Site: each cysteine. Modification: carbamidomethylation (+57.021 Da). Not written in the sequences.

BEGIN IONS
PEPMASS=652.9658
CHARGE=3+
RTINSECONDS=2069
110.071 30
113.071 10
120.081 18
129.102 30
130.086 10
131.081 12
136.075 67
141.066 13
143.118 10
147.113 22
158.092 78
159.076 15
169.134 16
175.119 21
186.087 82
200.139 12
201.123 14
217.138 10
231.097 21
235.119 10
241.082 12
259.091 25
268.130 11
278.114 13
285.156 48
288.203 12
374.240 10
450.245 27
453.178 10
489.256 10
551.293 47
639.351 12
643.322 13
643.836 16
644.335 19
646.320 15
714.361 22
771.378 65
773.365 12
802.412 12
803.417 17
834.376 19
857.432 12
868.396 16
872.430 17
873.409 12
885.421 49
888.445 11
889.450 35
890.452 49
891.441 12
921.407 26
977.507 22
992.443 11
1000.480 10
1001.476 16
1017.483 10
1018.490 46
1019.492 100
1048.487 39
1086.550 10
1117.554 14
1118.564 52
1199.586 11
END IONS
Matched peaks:
mz,ion
175.12,y1
646.32,y5
834.38,y7
921.41,y8
992.44,y9
159.08,b2
158.09,y1-NH3
141.07,b2-H2O
131.08,a2
Best candidate: SATLSSTESTASGMQDEVR
Match probability: 90%
Elemental formula: C76H129N23O35S
Error: +0.7 ppm
Intensity explained: 14%
Backbone bonds with an ion: 6 of 18
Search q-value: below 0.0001
Source protein: A-kinase anchor protein 12 (Akap12, Q9WTQ5)

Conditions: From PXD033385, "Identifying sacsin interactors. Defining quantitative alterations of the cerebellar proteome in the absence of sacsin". Species listed for the study: Homo sapiens and Mus musculus. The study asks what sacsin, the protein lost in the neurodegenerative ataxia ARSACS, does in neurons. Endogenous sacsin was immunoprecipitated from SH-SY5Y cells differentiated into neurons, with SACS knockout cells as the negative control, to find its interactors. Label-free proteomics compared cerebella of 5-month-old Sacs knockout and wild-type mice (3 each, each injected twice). The sample: strain: C57BL/6; material: cerebellum; genotype: Sacs knockout; extract: whole tissue lysate (8 M urea); method: Orbitrap Exploris 480. Enzyme used for proteolysis: trypsin. Method used for fragmentation: HCD.